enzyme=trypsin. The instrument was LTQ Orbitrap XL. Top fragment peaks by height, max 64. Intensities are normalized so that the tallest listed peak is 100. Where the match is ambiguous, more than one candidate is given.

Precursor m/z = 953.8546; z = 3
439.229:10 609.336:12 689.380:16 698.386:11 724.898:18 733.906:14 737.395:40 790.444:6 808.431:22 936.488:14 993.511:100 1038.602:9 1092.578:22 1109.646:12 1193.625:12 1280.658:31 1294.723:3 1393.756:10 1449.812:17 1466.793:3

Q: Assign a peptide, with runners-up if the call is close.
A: VLSGAGLRGQVAGQTALSTVGQAGAGLTYR - 90%

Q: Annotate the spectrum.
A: y3 = 439.229, y5 = 609.336, y7 = 737.395, y8 = 808.431, y9 = 936.488, y10 = 993.511, y11 = 1092.578, y12 = 1193.625, y13 = 1280.658, y14 = 1393.756, b11 = 1038.602, b12 = 1109.646, b14 = 1294.723, b15 2+ = 698.386, b16 = 1466.793, b16 2+ = 733.906, b17 2+ = 790.444, b15-H2O 2+ = 689.380, b16-H2O 2+ = 724.898

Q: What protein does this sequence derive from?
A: Citrate synthase (prpC, Q88KF5), residues 6 to 35.

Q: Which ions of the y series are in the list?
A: y3, y5, y7, y8, y9, y10, y11, y12, y13 and y14.

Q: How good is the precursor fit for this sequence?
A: Theoretical m/z 953.8527; mass error +2.0 ppm.